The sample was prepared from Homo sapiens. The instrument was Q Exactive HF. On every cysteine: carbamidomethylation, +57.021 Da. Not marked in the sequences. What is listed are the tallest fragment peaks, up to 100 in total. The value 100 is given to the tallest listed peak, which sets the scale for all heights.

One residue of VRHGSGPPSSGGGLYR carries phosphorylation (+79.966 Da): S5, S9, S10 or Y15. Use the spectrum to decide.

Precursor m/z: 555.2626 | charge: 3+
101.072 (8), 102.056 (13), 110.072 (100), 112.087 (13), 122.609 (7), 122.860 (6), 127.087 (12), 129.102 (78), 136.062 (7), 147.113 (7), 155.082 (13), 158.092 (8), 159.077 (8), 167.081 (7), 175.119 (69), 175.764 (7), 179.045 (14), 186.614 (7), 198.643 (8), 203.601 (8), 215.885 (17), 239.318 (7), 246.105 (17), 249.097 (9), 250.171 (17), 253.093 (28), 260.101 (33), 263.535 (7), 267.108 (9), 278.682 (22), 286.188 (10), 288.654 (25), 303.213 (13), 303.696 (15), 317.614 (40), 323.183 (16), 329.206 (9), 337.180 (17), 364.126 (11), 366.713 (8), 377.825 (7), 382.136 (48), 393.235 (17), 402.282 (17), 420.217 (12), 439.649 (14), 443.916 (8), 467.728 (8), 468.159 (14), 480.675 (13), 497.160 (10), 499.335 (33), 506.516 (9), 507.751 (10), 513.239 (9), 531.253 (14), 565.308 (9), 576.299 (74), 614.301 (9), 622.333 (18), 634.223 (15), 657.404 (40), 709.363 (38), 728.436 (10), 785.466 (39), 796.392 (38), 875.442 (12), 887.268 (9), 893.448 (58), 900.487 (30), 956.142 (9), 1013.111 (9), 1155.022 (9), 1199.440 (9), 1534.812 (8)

S5 bears the modification, and the peptide is VRHGS[Phospho]GPPSSGGGLYR. Take y8+ at 796.392 and y9+ at 893.448: this evidence fits S5 and not S9. y7+ at 709.363, y8+ at 796.392 and y9+ at 893.448: consistent with S5, not with S10. Fits S5, not Y15: y7+ at 709.363, y8+ at 796.392 and y9+ at 893.448.

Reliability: 99%
Fragment assignments: {"y1+ +R": 175.119, "y5+": 565.308, "y6+ +G": 622.333, "y7+ +S": 709.363, "y8+ +S": 796.392, "y9+ +P": 893.448, "b3+ +VRH": 393.235, "y1-NH3+": 158.092, "y9-H2O+": 875.442, "b6-H3PO4+": 576.299, "b6-H3PO4++": 288.654, "b7-H3PO4++": 337.180, "Imm-H": 110.072, "Imm-R-NH3": 112.087}